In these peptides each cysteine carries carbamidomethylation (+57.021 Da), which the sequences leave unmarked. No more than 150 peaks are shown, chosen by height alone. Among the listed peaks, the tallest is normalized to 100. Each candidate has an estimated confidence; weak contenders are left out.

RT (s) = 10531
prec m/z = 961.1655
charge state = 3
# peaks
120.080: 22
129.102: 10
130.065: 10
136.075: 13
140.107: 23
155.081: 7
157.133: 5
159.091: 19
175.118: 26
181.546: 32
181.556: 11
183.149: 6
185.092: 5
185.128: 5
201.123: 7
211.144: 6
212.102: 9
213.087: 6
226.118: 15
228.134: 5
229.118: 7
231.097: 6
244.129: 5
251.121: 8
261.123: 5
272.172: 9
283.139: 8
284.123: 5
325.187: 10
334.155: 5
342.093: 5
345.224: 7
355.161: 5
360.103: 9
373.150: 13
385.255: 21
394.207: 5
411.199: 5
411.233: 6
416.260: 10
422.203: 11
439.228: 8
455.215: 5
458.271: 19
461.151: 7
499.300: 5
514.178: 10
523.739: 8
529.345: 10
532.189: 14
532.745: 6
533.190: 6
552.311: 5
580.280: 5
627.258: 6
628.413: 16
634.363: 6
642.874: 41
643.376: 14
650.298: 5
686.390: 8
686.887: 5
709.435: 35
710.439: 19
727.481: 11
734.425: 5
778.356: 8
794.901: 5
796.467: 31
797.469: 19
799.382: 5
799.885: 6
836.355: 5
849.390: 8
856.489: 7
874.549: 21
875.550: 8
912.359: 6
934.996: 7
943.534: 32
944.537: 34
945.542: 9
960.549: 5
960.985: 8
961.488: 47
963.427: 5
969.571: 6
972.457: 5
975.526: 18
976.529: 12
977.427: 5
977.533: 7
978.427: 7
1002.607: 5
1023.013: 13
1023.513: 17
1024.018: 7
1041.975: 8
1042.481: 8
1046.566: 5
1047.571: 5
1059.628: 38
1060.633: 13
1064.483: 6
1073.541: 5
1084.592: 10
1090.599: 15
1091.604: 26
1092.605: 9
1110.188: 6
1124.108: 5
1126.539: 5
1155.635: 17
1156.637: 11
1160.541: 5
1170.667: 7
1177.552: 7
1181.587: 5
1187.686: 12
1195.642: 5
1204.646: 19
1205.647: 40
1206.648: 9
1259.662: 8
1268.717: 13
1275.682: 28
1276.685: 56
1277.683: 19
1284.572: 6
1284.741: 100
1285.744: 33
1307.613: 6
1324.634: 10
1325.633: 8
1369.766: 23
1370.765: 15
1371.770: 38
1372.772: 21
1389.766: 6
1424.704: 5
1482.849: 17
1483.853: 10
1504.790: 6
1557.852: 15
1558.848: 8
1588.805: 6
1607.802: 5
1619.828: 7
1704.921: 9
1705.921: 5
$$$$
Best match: MFDKQQANTIFWSPQGQFVVLAGLR, probability 0.99
PTMs: none
Molecular formula: C133H201N35O35S
Error: +0.1 ppm
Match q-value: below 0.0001
Marked peaks:
1284.741	y12+
642.874	y12++
1371.770	y13+
1059.628	y10+
1285.744	y12+ isotope
175.118	y1+
120.080	imm F
874.549	y8+
1372.772	y13+ isotope
159.091	imm W
628.413	y6+
1557.852	y14+
643.376	y12++ isotope
1060.633	y10+ isotope
1187.686	y11+
727.481	y7+
1324.634	b11+
529.345	y5+
416.260	y4+
1704.921	y15+
1558.848	y14+ isotope
686.390	y13++
778.356	b6+
849.390	b7+
251.121	a2+
1325.633	b11+ isotope
283.139	PQG internal
875.550	y8+ isotope
523.739	b9-H2O++
345.224	y3+
1170.667	y11-NH3+
634.363	y12-NH3++
532.745	b9++
799.885	b13++ isotope
1307.613	b11-NH3+
1064.483	b9+
1002.607	y9+
1705.921	y15+ isotope
650.298	b5+
580.280	b10-H2O++
799.382	b13++
686.887	y13++ isotope
1160.541	b10-NH3+
963.427	b8+
411.199	PQGQ internal

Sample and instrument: The study covers Escherichia coli and Homo sapiens. The sample: strain: A549; material: cells; treatment: 4% formaldehyde fixation; dose: 1 mM labeling reagent; time: 30 min labeling; medium: Ham's F-12K with 10% FBS. The digest was prepared with trypsin. Recorded with HCD fragmentation (instrument: Orbitrap Eclipse).